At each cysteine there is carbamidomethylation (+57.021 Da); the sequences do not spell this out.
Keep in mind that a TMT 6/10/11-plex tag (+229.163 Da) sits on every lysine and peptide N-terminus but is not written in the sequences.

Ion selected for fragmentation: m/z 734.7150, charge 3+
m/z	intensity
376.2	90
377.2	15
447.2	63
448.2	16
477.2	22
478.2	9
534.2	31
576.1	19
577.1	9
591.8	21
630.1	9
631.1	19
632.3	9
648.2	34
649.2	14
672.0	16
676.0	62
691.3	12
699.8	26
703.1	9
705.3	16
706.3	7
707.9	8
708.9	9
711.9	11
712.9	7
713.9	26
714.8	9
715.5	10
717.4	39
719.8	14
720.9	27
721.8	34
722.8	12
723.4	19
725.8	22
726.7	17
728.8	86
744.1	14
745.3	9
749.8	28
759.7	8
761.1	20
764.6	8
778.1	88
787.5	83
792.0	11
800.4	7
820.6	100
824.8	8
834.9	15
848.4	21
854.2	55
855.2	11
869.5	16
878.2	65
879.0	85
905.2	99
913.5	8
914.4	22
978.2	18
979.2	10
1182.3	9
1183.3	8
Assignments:
| m/z | ion |
|---|---|
| 376.2 | y1 |
| 447.2 | y2 |
| 534.2 | y3 |
| 648.2 | y4 |
| 761.1 | y5 |
| 705.3 | b4 |
| 978.2 | b7 |
| 1182.3 | b9 |
| 591.8 | b9^2+ |
| 672.0 | b10^2+ |
| 721.8 | b11^2+ |
| 778.1 | b12^2+ |
| 834.9 | b13^2+ |
| 878.2 | b14^2+ |
| 631.1 | y4-17 |
| 869.5 | b14-18^2+ |
| 728.8 | parent-18^3+ |
| 377.2 | y1 13C |
| 448.2 | y2 13C |
| 632.3 | y4-17 13C |
| 649.2 | y4 13C |
| 706.3 | b4 13C |
| 979.2 | b7 13C |
Top candidate: EQSMSSVGFCVINSAK, probability 0.99
Modified residues: only the fixed ones; Molecular formula: C88[13C]8H158N22[15N]2O30S2; Bond coverage: 9 of 15; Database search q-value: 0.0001; Source protein: Ganglioside-induced differentiation-associated protein 2 (Gdap2, Q9DBL2); Protein positions: 158-173; Protein's organism: Mus musculus

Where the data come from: Sample species: Mus musculus. Protein digestion was performed with trypsin. Fragmentation | CID. Fragments were measured at unit resolution, so match them within 0.5 m/z.